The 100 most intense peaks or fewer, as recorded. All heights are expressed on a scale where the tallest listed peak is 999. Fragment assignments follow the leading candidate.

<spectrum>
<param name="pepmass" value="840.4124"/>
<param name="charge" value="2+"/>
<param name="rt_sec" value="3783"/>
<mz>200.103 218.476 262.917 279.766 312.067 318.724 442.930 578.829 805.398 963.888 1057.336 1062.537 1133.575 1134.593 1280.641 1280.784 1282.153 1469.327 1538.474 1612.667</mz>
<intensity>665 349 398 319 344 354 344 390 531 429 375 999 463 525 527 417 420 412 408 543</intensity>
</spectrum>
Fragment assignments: 1062.54 [y10], 200.10 [b2], 805.40 [y7], 1280.64 [y12], 1133.58 [y11]
Peptide call: AQAEFATGVMSNQAVR, probability 0.90
Modified residues: none
Precursor error: +0.3 ppm
Share of listed intensity explained: 35%
Source protein: Secretory carrier-associated membrane protein (scamp3, A0A8C4NKY3)
Protein positions: 308-323
Protein's organism: Dicentrarchus labrax
Precursor neutral mass: 1678.810 Da
Order not shown by the fragments: A1-Q2, A3-E4, T7-V9, M10-R16

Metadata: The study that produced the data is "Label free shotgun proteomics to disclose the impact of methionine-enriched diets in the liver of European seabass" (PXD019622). The sample was taken from Dicentrarchus labrax. European seabass juveniles were fed plant-based diets with four dietary methionine levels (0.77%, 1%, 1.36% and 1.66% w/w; 1% is the reference diet) for 85 days in triplicate tanks. Liver proteomes of three fish per tank (nine per diet) were compared by label-free shotgun proteomics to assess the hepatic response to methionine supplementation. The sample: material: liver; time: 85 days of feeding. Enzyme: trypsin. For these measurements the instrument was Q Exactive.